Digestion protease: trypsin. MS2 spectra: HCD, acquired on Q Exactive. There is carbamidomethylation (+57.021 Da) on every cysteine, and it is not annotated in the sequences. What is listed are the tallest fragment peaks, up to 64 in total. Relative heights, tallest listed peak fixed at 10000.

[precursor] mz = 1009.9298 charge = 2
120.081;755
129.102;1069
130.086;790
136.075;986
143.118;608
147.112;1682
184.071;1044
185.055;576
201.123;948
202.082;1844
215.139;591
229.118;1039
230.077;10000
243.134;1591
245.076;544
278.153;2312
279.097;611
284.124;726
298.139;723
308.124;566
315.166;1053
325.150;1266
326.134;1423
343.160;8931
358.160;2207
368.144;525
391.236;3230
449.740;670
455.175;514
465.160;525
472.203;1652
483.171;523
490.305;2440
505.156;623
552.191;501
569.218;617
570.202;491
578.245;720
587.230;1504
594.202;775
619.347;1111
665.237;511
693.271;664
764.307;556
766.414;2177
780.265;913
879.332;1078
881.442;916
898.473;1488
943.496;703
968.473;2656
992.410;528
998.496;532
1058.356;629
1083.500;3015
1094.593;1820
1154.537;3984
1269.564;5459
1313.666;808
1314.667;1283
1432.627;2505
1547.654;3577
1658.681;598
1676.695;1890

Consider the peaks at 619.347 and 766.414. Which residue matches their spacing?
Subtraction gives 147.067, which matches the residue mass of phenylalanine (F) (147.068).

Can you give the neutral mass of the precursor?
By the relation M = (m/z − 1.00728) × 2, M is 2017.845 Da.

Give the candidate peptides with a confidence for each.
NDLEDYDADSDFEVLMK, 99%

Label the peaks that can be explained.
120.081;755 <imm F>
129.102;1069 <y_1-18>
130.086;790 <y_1-17>
136.075;986 <imm Y>
143.118;608 <?>
147.112;1682 <y_1>
184.071;1044 <?>
185.055;576 <?>
201.123;948 <int DL-28>
202.082;1844 <a_2>
215.139;591 <int LE-28>
229.118;1039 <int DL>
230.077;10000 <b_2>
243.134;1591 <int LE>
245.076;544 <int ED>
278.153;2312 <y_2>
279.097;611 <int DY>
284.124;726 <?>
298.139;723 <?>
308.124;566 <?>
315.166;1053 <a_3>
325.150;1266 <b_3-18>
326.134;1423 <b_3-17>
343.160;8931 <b_3>
358.160;2207 <int DLE>
368.144;525 <?>
391.236;3230 <y_3>
449.740;670 <?>
455.175;514 <b_4-17>
465.160;525 <int DYDA>
472.203;1652 <b_4>
483.171;523 <?>
490.305;2440 <y_4>
505.156;623 <?>
552.191;501 <?>
569.218;617 <b_5-18>
570.202;491 <b_5-17>
578.245;720 <?>
587.230;1504 <b_5>
594.202;775 <?>
619.347;1111 <y_5>
665.237;511 <?>
693.271;664 <?>
764.307;556 <?>
766.414;2177 <y_6>
780.265;913 <?>
879.332;1078 <?>
881.442;916 <y_7>
898.473;1488 <?>
943.496;703 <?>
968.473;2656 <y_8>
992.410;528 <?>
998.496;532 <?>
1058.356;629 <?>
1083.500;3015 <y_9>
1094.593;1820 <?>
1154.537;3984 <y_10>
1269.564;5459 <y_11>
1313.666;808 <?>
1314.667;1283 <?>
1432.627;2505 <y_12>
1547.654;3577 <y_13>
1658.681;598 <y_14-18>
1676.695;1890 <y_14>

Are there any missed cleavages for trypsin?
No missed cleavages.

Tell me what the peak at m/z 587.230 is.
The peak at m/z 587.230 comes from b_5, that is, the first 5 residues (NDLED), charge 1+.

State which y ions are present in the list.
y1, y2, y3, y4, y5, y6, y7, y8, y9, y10, y11, y12, y13 and y14.